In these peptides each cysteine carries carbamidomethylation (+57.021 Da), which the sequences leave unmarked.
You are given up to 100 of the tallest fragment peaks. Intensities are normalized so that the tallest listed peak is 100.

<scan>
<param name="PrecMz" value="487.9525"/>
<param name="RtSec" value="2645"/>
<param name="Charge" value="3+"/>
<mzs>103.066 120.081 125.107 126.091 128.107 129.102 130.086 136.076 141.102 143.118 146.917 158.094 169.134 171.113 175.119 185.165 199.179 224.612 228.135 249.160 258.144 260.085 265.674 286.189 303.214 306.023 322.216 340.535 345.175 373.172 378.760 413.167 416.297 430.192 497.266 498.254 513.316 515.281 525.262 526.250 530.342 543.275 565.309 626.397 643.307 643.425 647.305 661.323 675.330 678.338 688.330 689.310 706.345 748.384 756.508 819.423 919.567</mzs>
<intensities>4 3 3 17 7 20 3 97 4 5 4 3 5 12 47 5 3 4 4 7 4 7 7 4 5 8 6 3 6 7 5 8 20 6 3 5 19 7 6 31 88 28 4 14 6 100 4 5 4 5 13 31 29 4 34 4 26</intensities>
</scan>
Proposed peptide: (ac)-KSDGIYIINLKR
Chance of being right: 0.90
Mods: acetylation on the N-terminus
Molecular formula: C66H112N18O19
Error: +0.4 ppm
Share of listed intensity explained: 83%
Backbone bonds with an ion: 11 of 11
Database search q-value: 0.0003
Observed mass: 1460.836 Da
Residues whose order the peaks leave open: none
Interpreted peaks: immonium Y = 136.076, a1 = 143.118, y1-NH3 = 158.094, b1 = 171.113, y1 = 175.119, internal IN = 228.135, b2 = 258.144, internal SDG = 260.085, y4++ = 265.674, y2-NH3 = 286.189, y2 = 303.214, y5++ = 322.216, a3 = 345.175, b3 = 373.172, y6++ = 378.760, b4-NH3 = 413.167, y3 = 416.297, b4 = 430.192, y4-NH3 = 513.316, a5 = 515.281, b5-H2O = 525.262, b5-NH3 = 526.250, y4 = 530.342, b5 = 543.275, y5-NH3 = 626.397, y5 = 643.425, b6-H2O = 688.330, b6-NH3 = 689.310, b6 = 706.345, y6 = 756.508, b7 = 819.423, y7 = 919.567

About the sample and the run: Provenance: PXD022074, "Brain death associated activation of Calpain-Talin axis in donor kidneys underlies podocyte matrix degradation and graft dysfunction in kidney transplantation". The sample under study is from Homo sapiens. Proteins were proteolysed with trypsin. Instrument for these spectra: Q Exactive HF.